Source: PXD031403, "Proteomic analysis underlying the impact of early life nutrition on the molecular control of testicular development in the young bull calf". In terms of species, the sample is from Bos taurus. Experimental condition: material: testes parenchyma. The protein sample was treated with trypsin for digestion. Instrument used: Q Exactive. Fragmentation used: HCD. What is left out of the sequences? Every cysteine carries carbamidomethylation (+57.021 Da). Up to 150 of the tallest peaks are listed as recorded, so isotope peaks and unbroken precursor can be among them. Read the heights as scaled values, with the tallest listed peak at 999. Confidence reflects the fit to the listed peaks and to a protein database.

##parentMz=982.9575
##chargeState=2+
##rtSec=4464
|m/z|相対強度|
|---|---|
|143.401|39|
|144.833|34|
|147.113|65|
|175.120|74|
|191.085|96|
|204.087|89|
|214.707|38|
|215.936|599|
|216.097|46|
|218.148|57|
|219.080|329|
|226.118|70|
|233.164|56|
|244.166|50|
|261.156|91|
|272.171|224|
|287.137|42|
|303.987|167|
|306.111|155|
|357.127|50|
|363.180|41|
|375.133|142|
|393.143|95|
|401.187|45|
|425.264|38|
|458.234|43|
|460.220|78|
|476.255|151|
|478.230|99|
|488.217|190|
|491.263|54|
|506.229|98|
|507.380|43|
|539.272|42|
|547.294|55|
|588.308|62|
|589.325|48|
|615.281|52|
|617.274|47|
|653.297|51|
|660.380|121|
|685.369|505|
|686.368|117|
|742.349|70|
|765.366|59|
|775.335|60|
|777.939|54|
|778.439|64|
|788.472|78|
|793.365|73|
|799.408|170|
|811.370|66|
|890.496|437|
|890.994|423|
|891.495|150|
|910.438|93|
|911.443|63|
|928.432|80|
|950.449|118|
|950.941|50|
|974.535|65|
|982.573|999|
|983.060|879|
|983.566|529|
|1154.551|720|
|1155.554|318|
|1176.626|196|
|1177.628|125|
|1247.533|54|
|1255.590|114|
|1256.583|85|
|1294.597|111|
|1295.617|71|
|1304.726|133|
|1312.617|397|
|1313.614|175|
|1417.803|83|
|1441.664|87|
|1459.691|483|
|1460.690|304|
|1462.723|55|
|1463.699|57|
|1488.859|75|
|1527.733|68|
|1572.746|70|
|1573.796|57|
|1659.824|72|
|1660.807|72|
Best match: M(ox)ASSIFGTPEENPPSWAK, 99%
Formula: C87H129N21O29S
Error: +1.0 ppm
Intensity explained: 41%
Source protein: Jupiter microtubule associated homolog 1 (JPT1, Q3T0T5)
Location: 47-64
Organism: Bos taurus
Observed mass: 1963.900 Da
Residues whose order the peaks leave open: M1-A2, P9-E11, S15-W16
Annotation: 147.11 (y1 +K), 218.15 (y2 +A), 491.26 (y4 +SW), 588.31 (y5 +P), 685.37 (y6 +P), 799.41 (y7 +N), 1154.55 (y10 +PEE), 1255.59 (y11 +T), 1312.62 (y12 +G), 1459.69 (y13 +F), 1659.82 (y15 +SI), 219.08 (b2 +M(ox)A), 306.11 (b3 +S), 393.14 (b4 +S), 506.23 (b5 +I), 653.30 (b6 +F), 811.37 (b8 +GT), 910.44 (y8-H2O), 1294.60 (y12-H2O), 1441.66 (y13-H2O), 375.13 (b4-H2O), 488.22 (b5-H2O), 793.37 (b8-H2O), 191.09 (a2), 478.23 (a5), 686.37 (y6 13C), 911.44 (y8-H2O 13C), 1155.55 (y10 13C), 1256.58 (y11 13C), 1313.61 (y12 13C), 1460.69 (y13 13C)